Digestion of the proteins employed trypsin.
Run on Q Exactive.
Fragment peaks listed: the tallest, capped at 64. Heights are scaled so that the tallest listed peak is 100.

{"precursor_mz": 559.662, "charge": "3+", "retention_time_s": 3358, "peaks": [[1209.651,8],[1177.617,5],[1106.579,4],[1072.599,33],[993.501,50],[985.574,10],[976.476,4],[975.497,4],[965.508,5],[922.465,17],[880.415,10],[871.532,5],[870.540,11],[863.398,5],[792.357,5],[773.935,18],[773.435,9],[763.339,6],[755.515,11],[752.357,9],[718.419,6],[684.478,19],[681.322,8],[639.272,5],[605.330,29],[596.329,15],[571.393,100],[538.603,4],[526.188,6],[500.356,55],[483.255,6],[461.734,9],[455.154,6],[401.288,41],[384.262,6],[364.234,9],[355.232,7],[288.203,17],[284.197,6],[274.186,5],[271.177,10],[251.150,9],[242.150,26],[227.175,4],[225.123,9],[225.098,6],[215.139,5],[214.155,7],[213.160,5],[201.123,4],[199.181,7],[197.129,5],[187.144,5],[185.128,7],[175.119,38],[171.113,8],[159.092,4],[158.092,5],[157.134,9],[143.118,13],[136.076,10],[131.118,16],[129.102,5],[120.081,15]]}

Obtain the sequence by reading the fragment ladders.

Precursor neutral mass is 1675.964 Da (m/z 559.662, charge state 3+).

The y series is read from the C-terminus and starts from water plus a proton (19.018):
y1 175.119: +156.101 = R
y2 288.203: +113.084 = L/I
y3 401.288: +113.085 = L/I
y4 500.356: +99.068 = V
y5 571.393: +71.037 = A
y6 684.478: +113.085 = L/I
y7 755.515: +71.037 = A
y8 870.540: +115.025 = D
y9 985.574: +115.034 = D
y10 1072.599: +87.025 = S
y11 1209.651: +137.052 = H
From: last y ion; to: whole peptide (MH+); difference: 467.32 = a gap, not read here

b-ion ladder, read starting at the N-terminus, from a single proton (1.007):
b2 242.150: +241.143 = a gap consistent with L/I + Q
b3 355.232: +113.082 = L/I
b? 922.465: +567.233 = a gap, not read here
b? 993.501: +71.036 = A
b? 1106.579: +113.078 = L/I
b? 1177.617: +71.038 = A

Given the precursor mass, the b ion at 355.232 and the y ion at 1209.651 break bonds that are 113.10 apart: L/I

The steps fix [241.143 Da]LLHSDDALAVLLR, where a mass stands for residues that they leave open. L = Leu or Ile.

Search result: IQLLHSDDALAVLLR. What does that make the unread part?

Gap 241.143 -> IQ (241.143)
The peptide's calculated mass is 1675.962 Da.

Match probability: 0.99
Fragment matches: 571.393 -> y5, 500.356 -> y4, 993.501 -> b9, 401.288 -> y3, 175.119 -> y1, 1072.599 -> y10, 605.330 -> y11(2+), 242.150 -> b2, 684.478 -> y6, 773.935 -> y14-NH3(2+), 922.465 -> b8, 288.203 -> y2, 596.329 -> y11-H2O(2+), 143.118 -> int AV-CO, 755.515 -> y7, 870.540 -> y8, 985.574 -> y9, 271.177 -> y2-NH3, 225.123 -> b2-NH3, 157.134 -> int AL-CO, 251.150 -> int LH, 461.734 -> b8(2+), 364.234 -> int LLH, 773.435 -> y14-H2O(2+), 1209.651 -> y11, 171.113 -> int AV, 199.181 -> int LL-CO, 355.232 -> b3, 185.128 -> int AL, 214.155 -> a2, 284.197 -> int LAV, 225.098 -> int HS, 384.262 -> y3-NH3, 455.154 -> int HSDD, 718.419 -> y13(2+), 158.092 -> y1-NH3, 965.508 -> a9, 1177.617 -> b11, 213.160 -> int VL, 975.497 -> b9-H2O, 1106.579 -> b10, 976.476 -> b9-NH3, 227.175 -> int LL